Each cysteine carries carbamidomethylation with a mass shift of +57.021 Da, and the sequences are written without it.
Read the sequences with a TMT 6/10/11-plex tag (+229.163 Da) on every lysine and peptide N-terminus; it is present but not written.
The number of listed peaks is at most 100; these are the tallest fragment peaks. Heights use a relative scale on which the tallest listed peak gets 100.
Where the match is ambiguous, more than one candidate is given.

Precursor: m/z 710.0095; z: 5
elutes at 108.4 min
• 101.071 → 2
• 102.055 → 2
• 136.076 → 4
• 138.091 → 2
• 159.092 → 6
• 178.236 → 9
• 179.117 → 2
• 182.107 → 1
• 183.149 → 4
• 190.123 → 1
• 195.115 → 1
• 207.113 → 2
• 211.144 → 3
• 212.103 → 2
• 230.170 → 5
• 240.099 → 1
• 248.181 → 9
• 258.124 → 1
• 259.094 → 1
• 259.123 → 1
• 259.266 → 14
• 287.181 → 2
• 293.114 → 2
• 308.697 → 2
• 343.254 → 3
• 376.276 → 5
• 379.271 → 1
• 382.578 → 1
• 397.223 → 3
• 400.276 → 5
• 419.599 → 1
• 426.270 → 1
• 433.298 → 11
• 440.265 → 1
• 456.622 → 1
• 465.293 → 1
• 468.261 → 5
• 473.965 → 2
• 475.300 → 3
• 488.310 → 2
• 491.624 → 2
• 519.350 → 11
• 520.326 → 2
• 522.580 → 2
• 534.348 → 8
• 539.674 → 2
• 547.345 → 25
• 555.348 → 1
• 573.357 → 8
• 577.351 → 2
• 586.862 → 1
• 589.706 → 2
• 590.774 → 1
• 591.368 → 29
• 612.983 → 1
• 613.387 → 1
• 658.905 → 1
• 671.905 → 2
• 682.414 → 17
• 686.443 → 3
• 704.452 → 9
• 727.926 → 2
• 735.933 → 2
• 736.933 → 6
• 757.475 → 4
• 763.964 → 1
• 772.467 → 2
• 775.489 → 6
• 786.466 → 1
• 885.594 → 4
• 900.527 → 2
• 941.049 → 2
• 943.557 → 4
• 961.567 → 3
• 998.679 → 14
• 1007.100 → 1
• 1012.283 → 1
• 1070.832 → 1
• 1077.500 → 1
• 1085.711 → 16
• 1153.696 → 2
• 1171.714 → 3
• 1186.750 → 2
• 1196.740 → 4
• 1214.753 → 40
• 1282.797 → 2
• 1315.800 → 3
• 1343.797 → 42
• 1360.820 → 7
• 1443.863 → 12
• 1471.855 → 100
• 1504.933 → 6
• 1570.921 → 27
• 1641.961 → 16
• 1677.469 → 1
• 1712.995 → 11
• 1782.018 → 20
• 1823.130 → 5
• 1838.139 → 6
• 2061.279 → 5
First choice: KGLAGLSEEQVAASVIAYEPIWAIGTGK - 0.99
Precursor mass error: -0.1 ppm
Bonds covered: 19 of 27
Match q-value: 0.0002
Taxon: Bacillus subtilis
Measured neutral mass: 3545.011 Da
Explained peaks:
mz,ion
1471.855,b10
1343.797,b9
1214.753,b8
591.368,y4
1570.921,b11
1782.018,b14-H2O
1085.711,b7
1641.961,b12
998.679,b6
1443.863,a10
433.298,y2
1712.995,b13
704.452,y5
573.357,y4-H2O
534.348,y3
159.092,imm. W
775.489,y6
230.170,intact tag
468.261,internal-PIWA
376.276,y1
136.076,imm. Y
183.149,internal-PI-CO
885.594,b5
1196.740,b8-H2O
757.475,y6-H2O
943.557,y7-H2O
1315.800,a9
961.567,y7
397.223,internal-PIW
686.443,y5-H2O
211.144,internal-PI
1171.714,y9
941.049,b15-H2O²⁺
102.055,imm. E
1153.696,y9-H2O
287.181,y4-H2O²⁺
577.351,y9-H2O²⁺
900.527,b14²⁺
293.114,internal-YE
101.071,imm. Q
258.124,internal-WA
379.271,b3²⁺
259.094,internal-EE

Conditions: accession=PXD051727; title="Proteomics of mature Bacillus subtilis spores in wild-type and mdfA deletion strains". Source species: Bacillus subtilis PY79. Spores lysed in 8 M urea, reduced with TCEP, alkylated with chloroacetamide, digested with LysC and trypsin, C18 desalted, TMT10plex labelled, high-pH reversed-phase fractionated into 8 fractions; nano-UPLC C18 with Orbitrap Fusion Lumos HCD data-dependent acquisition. Sample conditions: strain: PY79; material: mature spores; extract: high pH reversed-phase peptide fraction; fraction: 7. Digestion: trypsin.